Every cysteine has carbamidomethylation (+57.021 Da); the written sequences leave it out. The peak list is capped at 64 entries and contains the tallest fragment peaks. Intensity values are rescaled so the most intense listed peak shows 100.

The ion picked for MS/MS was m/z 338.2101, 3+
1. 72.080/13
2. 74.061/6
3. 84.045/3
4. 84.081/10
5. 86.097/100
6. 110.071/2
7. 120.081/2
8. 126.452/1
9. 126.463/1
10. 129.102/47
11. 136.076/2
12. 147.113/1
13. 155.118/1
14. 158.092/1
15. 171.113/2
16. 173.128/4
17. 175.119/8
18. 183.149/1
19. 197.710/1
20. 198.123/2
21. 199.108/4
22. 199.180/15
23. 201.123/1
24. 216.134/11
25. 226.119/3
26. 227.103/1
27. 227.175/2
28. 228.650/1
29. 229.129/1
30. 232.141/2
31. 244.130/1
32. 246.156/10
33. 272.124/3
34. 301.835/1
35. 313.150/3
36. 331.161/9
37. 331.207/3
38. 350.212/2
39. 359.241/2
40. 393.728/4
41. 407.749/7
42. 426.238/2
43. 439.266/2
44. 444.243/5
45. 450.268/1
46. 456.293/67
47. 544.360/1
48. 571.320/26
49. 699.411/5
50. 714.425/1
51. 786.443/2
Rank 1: ILSKDPIAR - almost certain, 99%
Theoretical neutral mass: 1011.6077 Da | Error: +0.8 ppm | Intensity explained: 72% | Cleavages seen: 8 of 8 | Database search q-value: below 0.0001 | Protein: DNA-directed RNA polymerases I, II, and III subunit RPABC1 (SMACR_01684, A0A8S9A461) | Taxon: Sordaria macrospora | Measured neutral mass: 1011.608 Da
Annotated peaks:
ion	m/z
imm. L/I	86.097
y4	456.293
y5	571.320
a2	199.180
int SK	216.134
imm. K-17	84.081
y2	246.156
int SKD	331.161
y1	175.119
y6	699.411
int LSKD	444.243
int LS-28	173.128
y7^2	393.728
int SKD-18	313.150
y7	786.443
b2	227.175
y6^2	350.212
y4-17	439.266
y3	359.241
int SK-18	198.123
int KD	244.130
int LS	201.123
y8^2	450.268
y1-17	158.092
y4^2	228.650
y2-17	229.129

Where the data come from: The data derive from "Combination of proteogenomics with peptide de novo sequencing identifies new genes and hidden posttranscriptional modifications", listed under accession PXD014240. Sample from Sordaria macrospora. Recorded for this sample: strain: R19027 (wild type); genotype: wild type; genome: PRJNA391581; material: mycelium; time: 7 days; medium: BMM liquid medium; method: trypsin digestion, pH 8. Digestion of the proteins employed trypsin.